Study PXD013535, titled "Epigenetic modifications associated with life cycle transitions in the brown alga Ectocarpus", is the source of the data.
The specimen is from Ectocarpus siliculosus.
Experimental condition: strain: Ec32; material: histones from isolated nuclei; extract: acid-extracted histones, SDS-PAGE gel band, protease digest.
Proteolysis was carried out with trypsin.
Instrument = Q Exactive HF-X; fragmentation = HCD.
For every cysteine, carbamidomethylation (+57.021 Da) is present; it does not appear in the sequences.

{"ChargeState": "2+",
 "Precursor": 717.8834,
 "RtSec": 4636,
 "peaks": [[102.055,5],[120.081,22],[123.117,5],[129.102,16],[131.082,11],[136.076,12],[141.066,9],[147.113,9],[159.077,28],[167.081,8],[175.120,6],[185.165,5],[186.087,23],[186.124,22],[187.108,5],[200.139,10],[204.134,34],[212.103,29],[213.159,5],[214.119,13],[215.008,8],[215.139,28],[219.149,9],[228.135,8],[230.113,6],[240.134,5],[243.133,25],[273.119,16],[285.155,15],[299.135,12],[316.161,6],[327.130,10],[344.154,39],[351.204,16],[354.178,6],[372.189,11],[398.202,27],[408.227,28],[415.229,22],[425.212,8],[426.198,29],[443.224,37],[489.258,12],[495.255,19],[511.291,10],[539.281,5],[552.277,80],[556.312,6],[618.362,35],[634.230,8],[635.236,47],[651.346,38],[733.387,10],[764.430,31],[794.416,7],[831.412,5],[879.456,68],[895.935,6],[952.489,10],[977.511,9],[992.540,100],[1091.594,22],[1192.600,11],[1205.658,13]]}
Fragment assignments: 147.11 = y1 +K; 204.13 = y2 +G; 351.20 = y3 +F; 408.23 = y4 +G; 495.26 = y5 +S; 552.28 = y6 +G; 651.35 = y7 +V; 764.43 = y8 +L; 879.46 = y9 +D; 992.54 = y10 +L; 1205.66 = y12 +NV; 159.08 = b2 +AS; 230.11 = b3 +A; 344.15 = b4 +N; 443.22 = b5 +V; 556.31 = b6 +L; 129.10 = y1-H2O; 186.12 = y2-H2O; 187.11 = y2-NH3; 141.07 = b2-H2O; 212.10 = b3-H2O; 327.13 = b4-NH3; 425.21 = b5-H2O; 426.20 = b5-NH3; 539.28 = b6-NH3; 131.08 = a2; 316.16 = a4; 415.23 = a5; 185.17 = int VL-CO; 186.09 = int AN; 213.16 = int VL; 214.12 = int NV; 273.12 = int SAN; 285.16 = int ANV; 372.19 = int SANV; 120.08 = Imm-F
Top hit: ASANVLDLVGSGFGK - 99%
Modifications: none
Elemental formula: C63H103N17O21
Protein match: Uncharacterized protein (Esi_0008_0242, D7G778)
Protein positions: 209-223
Neutral mass: 1433.752 Da
Order not fixed by the main ion series: A1-S2